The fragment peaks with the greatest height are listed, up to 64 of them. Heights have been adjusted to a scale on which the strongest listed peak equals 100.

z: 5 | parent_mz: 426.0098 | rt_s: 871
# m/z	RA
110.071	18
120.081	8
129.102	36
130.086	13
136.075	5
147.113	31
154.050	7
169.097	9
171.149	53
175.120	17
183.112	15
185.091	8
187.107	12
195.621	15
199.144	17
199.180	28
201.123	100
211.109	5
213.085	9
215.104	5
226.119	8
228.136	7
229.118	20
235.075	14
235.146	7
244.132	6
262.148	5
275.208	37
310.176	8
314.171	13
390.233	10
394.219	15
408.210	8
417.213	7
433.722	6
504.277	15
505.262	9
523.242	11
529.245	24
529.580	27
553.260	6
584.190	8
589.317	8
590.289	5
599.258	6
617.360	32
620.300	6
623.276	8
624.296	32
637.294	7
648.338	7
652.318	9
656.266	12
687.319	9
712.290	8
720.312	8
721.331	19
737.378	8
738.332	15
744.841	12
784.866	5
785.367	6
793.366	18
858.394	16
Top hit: VVDLNPDKNC(+57.02)IHTDDDKK, 99%
Mods: carbamidomethylation on C10
Molecular formula: C88H144N26O33S
Monoisotopic mass: 2125.0110 Da
Mass error: +0.8 ppm
Matched intensity: 43%
Cleavages seen: 12 of 17
Neutral mass: 2125.013 Da
Fragment assignments:
| m/z | ion |
|---|---|
| 171.149 | a2+ |
| 275.208 | y2+ |
| 129.102 | y1-H2O+ |
| 147.113 | y1+ |
| 529.580 | y13+++ iso1 |
| 529.245 | y13+++ |
| 721.331 | y6+ |
| 793.366 | y13++ |
| 110.071 | imm(H) |
| 199.144 | b2+ |
| 858.394 | y7+ |
| 195.621 | y3++ |
| 314.171 | b3+ |
| 130.086 | y1-NH3+ |
| 744.841 | y12++ |
| 187.107 | y3-NH3++ |
| 390.233 | y3+ |
| 505.262 | y4+ |
| 687.319 | y11++ |
| 623.276 | y10++ |
| 244.132 | y4-H2O++ |

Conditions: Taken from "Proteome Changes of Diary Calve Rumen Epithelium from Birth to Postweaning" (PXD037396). Sample origin: Bos taurus. Conditions of this sample: strain: Holstein; material: rumen epithelium. Digest: trypsin. Acquired on Q Exactive HF with HCD.